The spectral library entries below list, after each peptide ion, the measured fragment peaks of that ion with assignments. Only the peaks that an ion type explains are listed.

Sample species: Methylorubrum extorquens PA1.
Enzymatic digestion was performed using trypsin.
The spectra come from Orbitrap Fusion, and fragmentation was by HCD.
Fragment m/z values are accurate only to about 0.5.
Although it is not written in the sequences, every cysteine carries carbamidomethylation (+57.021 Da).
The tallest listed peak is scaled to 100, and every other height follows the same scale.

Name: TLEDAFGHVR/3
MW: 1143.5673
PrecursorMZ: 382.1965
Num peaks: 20
120.20 69 imm(F)
175.11 33 y1
187.11 100 a2
215.23 18 b2
234.83 10 y4(2+)
274.14 14 y2
308.28 19 y5(2+)
344.09 16 b3 or y6(2+)
401.19 11 y7(2+)
411.23 15 y3
441.21 8 b4-H2O
456.84 23 y8-H2O(2+)
468.22 82 y4
469.25 10 y4 iso1
598.31 5 y5-NH3
615.36 29 y5
616.37 11 y5 iso1
686.44 14 y6
687.45 7 y6 iso1
801.49 9 y7
Estimated probability: 99%

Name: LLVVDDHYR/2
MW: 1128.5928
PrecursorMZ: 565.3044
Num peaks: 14
175.14 16 y1
199.16 100 a2
227.11 86 b2
338.31 7 y2
452.17 49 y7(2+)
475.33 16 y3
508.93 16 y8(2+)
556.54 24 parent-H2O(2+)
590.43 21 y4
705.36 55 y5
804.43 54 y6
805.33 15 y6 iso1
903.44 46 y7
904.44 24 y7 iso1
Estimated probability: 99%